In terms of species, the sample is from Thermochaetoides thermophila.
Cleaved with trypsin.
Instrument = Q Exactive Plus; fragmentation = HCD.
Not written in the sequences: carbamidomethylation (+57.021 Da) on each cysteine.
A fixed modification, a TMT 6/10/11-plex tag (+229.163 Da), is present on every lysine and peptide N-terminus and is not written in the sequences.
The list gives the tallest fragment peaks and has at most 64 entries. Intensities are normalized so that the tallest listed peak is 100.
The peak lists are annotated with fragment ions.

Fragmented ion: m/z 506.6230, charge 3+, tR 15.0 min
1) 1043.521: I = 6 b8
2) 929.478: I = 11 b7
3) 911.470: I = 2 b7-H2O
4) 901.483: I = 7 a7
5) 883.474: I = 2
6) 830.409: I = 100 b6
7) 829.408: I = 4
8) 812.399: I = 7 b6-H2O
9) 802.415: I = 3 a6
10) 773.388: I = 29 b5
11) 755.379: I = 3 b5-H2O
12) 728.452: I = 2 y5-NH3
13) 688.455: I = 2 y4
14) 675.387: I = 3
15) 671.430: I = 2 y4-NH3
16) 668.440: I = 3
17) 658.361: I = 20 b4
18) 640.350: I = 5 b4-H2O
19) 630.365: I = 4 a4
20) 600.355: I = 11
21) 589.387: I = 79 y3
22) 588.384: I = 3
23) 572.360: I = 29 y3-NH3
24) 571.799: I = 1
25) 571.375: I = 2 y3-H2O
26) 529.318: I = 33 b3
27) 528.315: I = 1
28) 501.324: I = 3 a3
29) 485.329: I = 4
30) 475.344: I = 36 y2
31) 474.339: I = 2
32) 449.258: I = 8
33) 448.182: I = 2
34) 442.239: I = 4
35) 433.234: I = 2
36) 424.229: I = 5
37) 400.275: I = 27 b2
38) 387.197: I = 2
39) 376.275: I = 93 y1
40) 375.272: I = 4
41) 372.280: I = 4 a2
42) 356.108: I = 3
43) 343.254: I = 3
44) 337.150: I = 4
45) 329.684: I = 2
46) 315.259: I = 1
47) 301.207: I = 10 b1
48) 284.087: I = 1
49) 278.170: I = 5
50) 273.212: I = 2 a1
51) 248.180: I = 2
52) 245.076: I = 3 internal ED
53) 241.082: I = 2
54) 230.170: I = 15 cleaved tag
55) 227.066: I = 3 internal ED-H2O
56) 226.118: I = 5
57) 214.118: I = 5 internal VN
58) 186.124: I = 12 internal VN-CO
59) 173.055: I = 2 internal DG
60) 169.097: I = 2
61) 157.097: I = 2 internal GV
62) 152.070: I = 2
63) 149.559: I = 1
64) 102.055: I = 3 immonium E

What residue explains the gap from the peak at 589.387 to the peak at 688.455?
The two peaks differ by 99.068; this matches valine (V), residue mass 99.068.

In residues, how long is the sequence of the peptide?
Residues: 10.

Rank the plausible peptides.
AVEEDGVNVK, 99%

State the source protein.
beta-glucosidase (CTHT_0070390, G0SHK8, Chaetomium thermophilum), residues 413 to 422.

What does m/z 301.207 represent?
m/z 301.207 is assigned as b1, that is, the first residue (A), charge 1+.

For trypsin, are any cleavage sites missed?
No missed cleavages.